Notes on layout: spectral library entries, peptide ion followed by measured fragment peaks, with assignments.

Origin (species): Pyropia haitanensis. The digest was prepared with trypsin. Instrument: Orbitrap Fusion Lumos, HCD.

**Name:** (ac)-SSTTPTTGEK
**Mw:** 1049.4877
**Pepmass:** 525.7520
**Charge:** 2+
       m/z  Abundance Annotation
   102.054         21      a(1)+
   129.102         47  y(1)-H2O+
   130.049         36      b(1)+
   130.086         34  y(1)-NH3+
   143.081         57
   147.112         63      y(1)+
   153.065         20
   161.091         32
   171.076         34
   171.109         18
   175.109         20
   178.207         30
   178.245         38
   181.061         31
   183.112         19
   185.092         88
   189.087         24      a(2)+
   199.071         63  b(2)-H2O+
   199.109         18 internal TP
   212.103         17
   226.119         52
   254.114         90
   264.098         53
   272.125         70
   282.110        141
   300.120        165  b(3)-H2O+
   316.668         93     y(6)++
   317.165         21
   333.178         82      y(3)+
   355.164         18
   358.185         96 y(7)-H2O++
   365.150         49
   367.192         27     y(7)++
   383.166         35
   386.697         24
   399.706         77
   401.169        181  b(4)-H2O+
   434.225        138      y(4)+
   443.221         66
   458.221         24
   483.733         45
   484.246         42
   484.756         19
   486.223         72 internal PTTGE
   489.735         41
   498.740         66
   504.227         26
   507.744         74
   516.255         31
   516.750         38 prec-H2O++
   535.276         95      y(5)+
   545.260         20
   588.283         19
   614.319         59  y(6)-H2O+
   632.328        999      y(6)+
   689.352         33
   715.369         29  y(7)-H2O+
   733.375        315      y(7)+
   781.370         17
   798.400         26
   834.422         76      y(8)+
   868.405         33
   885.424         25
   921.455         26      y(9)+
END
Probability: 99%

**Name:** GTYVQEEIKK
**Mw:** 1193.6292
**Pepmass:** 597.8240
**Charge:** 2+
       m/z  Abundance Annotation
   114.721         61
   117.103         76
   124.563         60
   129.102        244  y(1)-H2O+
   131.081        150      a(2)+
   136.075        999 immonium Y
   147.112        133      y(1)+
   155.082        105
   159.077        134      b(2)+
   178.229        444
   226.118        147
   228.134        135 internal VQ
   235.146        186
   263.344         80
   275.207        239      y(2)+
   304.130        587  b(3)-H2O+
   305.127        119
   322.144        118      b(3)+
   387.156        134
   484.247         97
   500.258        109
   506.307         97
   517.337        117      y(4)+
   518.794        125     y(8)++
   519.299        132 y(8)++ 13C
   564.201        102
   646.373        225      y(5)+
   668.334        220
   757.419        360  y(6)-NH3+
   774.438        663      y(6)+
   787.405        162
   851.408        224
   873.503        732      y(7)+
   903.465        162
   967.450        193
  1036.582        346      y(8)+
END
Probability: 99%

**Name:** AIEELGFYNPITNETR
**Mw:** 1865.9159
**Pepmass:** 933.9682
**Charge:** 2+
       m/z  Abundance Annotation
   157.132        174      a(2)+
   169.132        204
   175.117        123      y(1)+
   178.216        238
   178.254         67
   183.148         41
   185.127        154      b(2)+
   202.083         53
   217.136        202
   218.148         42
   241.080         61 internal EE-H2O
   245.132         80
   246.090         40
   259.091        170 internal EE
   276.168         76      y(2)+
   314.170        129      b(3)+
   317.109         41
   325.187         58 internal NPI
   346.129         42
   349.194         42
   354.166         58 internal IEE-H2O
   361.122         40
   372.177        120 internal IEE
   411.183         43
   415.218         42      a(4)+
   443.213        170      b(4)+
   448.148         52
   464.210         63
   500.234         44
   519.259         65      y(4)+
   561.232         47
   578.260        130
   620.304         94      y(5)+
   647.299         44
   707.307         64
   709.307        118
   796.335        390
   830.435        499      y(7)+
   895.402        169
   916.400         54
   917.431         53
   944.484        411      y(8)+
   945.473        136
   951.424        172
  1026.444        210
  1031.479         77
  1107.544        484      y(9)+
  1130.560         59
  1137.438         59
  1155.490        131
  1161.547        113
  1254.595        213     y(10)+
  1258.594         41
  1275.606         90
  1284.537         56
  1311.630        999     y(11)+
  1371.557         76
  1410.591         53
  1424.702        240     y(12)+
  1428.579        211
  1535.787         42
  1553.763         96     y(13)+
  1554.708         45
  1682.783         70     y(14)+
END
Probability: 99%

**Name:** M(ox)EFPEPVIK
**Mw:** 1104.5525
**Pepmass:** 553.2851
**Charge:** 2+
       m/z  Abundance Annotation
   120.081        146 immonium F
   129.102        158  y(1)-H2O+
   130.086        155  y(1)-NH3+
   136.076        309
   136.667        117
   147.112        270      y(1)+
   171.149        308
   178.204        192
   178.241        507
   179.307         90
   194.902        104
   196.428         99
   197.126        123
   209.142        215
   227.105        135 internal PE
   235.500        120
   249.092        400      a(2)+
   259.073        106  b(2)-H2O+
   260.196        189      y(2)+
   277.087        310      b(2)+
   310.215        120 internal PVI
   341.713        131     y(6)++
   360.155        196 b(3)-CH4SO+
   423.228        161 internal PEPV
   424.161        394      b(3)+
   456.319        591      y(4)+
   536.302        167
   578.773        193
   682.417        999      y(6)+
   737.329        135
   829.481        500      y(7)+
   907.458        389
   908.445        162
   968.529        134
END
Probability: 99%